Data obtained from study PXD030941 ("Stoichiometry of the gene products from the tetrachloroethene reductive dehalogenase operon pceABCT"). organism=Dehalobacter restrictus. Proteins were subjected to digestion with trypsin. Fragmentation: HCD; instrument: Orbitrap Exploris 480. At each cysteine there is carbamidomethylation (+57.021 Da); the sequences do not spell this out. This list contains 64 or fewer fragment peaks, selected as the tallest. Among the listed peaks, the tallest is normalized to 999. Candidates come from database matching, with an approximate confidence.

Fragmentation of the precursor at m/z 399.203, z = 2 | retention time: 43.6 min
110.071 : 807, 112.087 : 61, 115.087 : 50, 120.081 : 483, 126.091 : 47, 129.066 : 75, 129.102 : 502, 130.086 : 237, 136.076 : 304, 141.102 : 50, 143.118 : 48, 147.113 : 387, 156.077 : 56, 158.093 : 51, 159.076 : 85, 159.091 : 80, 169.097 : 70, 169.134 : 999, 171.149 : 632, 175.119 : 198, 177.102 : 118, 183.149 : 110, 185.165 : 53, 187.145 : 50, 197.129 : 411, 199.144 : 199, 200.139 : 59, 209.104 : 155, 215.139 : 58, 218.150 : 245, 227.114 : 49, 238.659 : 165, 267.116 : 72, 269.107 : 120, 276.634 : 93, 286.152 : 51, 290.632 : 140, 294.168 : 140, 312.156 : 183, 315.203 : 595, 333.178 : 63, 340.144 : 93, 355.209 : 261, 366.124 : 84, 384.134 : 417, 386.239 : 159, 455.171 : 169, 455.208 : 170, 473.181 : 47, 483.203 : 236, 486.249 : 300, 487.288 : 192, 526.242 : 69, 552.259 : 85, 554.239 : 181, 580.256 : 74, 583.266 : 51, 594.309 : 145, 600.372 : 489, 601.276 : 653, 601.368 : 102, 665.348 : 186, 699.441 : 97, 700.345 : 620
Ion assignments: 147.113 is y1+; 218.150 is y2+; 355.209 is y3+; 486.249 is y4+; 601.276 is y5+; 700.345 is y6+; 197.129 is b2+; 312.156 is b3+; 580.256 is b5+; 290.632 is b5++; 129.102 is y1-H2O+; 130.086 is y1-NH3+; 200.139 is y2-H2O+; 583.266 is y5-H2O+; 169.134 is a2+; 552.259 is a5+; 209.104 is internal HA; 269.107 is internal MH; 340.144 is internal MHA; 384.134 is internal DMH; 455.171 is internal DMHA; 483.203 is internal VDMH; 110.071 is Imm-H
Ranking:
  PVDMHAK: 99%
Modifications: none
Molecular formula: C34H56N10O10S
Matched intensity: 54%
Backbone bonds with an ion: 6 of 6
Protein: DNA gyrase subunit B (gyrB, A0A857DEN0)
Peptide ends: one end was not made by the enzyme
Order not shown by the fragments: none